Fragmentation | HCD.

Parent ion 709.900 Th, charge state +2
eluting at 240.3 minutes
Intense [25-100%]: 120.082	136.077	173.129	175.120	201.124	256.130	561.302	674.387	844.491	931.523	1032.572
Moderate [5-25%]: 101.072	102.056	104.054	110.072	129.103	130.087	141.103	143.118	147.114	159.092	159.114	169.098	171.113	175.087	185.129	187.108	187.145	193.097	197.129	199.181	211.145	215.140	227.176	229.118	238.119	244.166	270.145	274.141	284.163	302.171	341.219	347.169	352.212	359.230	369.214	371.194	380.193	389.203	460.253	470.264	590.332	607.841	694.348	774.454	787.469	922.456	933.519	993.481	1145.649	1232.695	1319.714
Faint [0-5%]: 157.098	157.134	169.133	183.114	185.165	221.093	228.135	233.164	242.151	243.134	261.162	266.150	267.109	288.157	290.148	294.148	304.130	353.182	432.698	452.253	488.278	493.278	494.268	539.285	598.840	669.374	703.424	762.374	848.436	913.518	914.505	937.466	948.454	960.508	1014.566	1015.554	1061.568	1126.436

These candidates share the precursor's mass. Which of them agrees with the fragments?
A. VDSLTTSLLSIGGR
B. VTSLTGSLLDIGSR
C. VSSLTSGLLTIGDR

Chosen: C (VSSLTSGLLTIGDR). The number of matched b and y ions is 2 for A, 4 for B and 16 for C.

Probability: 0.99
Fragment annotation: 143.118 -> internal-GL-CO, 159.114 -> a2, 169.098 -> b2-H2O, 171.113 -> internal-GL, 173.129 -> internal-SL-CO, 175.120 -> y1, 183.114 -> internal-SL-H2O, 187.108 -> b2, 187.145 -> internal-LT-CO, 197.129 -> internal-LT-H2O, 199.181 -> internal-LL-CO, 201.124 -> internal-SL, 215.140 -> internal-LT, 227.176 -> internal-LL, 256.130 -> b3-H2O, 270.145 -> internal-SSL-H2O, 274.141 -> b3, 284.163 -> internal-SLT-H2O, 288.157 -> internal-SSL, 290.148 -> y2, 302.171 -> internal-SLT, 347.169 -> y3, 369.214 -> b4-H2O, 389.203 -> internal-SSLT, 460.253 -> y4, 470.264 -> b5-H2O, 488.278 -> b5, 561.302 -> y5, 607.841 -> y12-H2O 2+, 674.387 -> y6, 787.469 -> y7, 844.491 -> y8, 913.518 -> y9-H2O, 914.505 -> y9-NH3, 931.523 -> y9, 1014.566 -> y10-H2O, 1015.554 -> y10-NH3, 1032.572 -> y10, 1145.649 -> y11, 1232.695 -> y12, 1319.714 -> y13